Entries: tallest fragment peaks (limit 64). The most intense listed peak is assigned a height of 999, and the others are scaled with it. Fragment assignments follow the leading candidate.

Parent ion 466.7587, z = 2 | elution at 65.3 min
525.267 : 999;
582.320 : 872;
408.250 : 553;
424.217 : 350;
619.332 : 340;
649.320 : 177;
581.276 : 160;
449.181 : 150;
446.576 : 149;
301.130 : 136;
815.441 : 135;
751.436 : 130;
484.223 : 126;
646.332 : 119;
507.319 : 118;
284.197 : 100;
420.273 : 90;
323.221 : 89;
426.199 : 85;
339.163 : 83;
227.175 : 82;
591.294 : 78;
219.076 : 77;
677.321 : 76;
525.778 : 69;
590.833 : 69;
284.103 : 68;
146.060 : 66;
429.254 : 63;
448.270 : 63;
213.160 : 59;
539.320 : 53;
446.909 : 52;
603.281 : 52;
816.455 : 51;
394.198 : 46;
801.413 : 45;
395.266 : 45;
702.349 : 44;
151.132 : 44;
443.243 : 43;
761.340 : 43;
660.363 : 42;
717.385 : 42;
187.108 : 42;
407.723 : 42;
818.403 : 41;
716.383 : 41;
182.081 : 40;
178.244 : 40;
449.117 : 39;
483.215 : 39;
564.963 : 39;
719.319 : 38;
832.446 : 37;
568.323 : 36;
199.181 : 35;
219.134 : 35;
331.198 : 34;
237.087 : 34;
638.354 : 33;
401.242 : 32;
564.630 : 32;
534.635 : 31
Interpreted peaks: 182.081 -> y1 +Y, 408.250 -> y3 +LL, 507.319 -> y4 +V, 426.199 -> b5, 525.267 -> b6 +V, 638.354 -> b7 +L, 751.436 -> b8 +L, 284.197 -> internal AVL
Match: AEPGAVLLY
Confidence: likely
Not ruled out: IVAPGTFEV, unlikely
Measured neutral mass: 931.503 Da

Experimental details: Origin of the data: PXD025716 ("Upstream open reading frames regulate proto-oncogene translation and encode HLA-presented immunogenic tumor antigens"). Origin (species): Homo sapiens. The sample: material: CD34-enriched hematopoietic progenitor cells from mobilized blood; clinical group: benign (no hematological malignancy); extract: HLA class I peptides (W6/32 immunoaffinity); method: nano-LC-MS/MS, Orbitrap Fusion Lumos, CID, positive. Measurement was carried out with no protease digestion. Fragmentation technique: CID.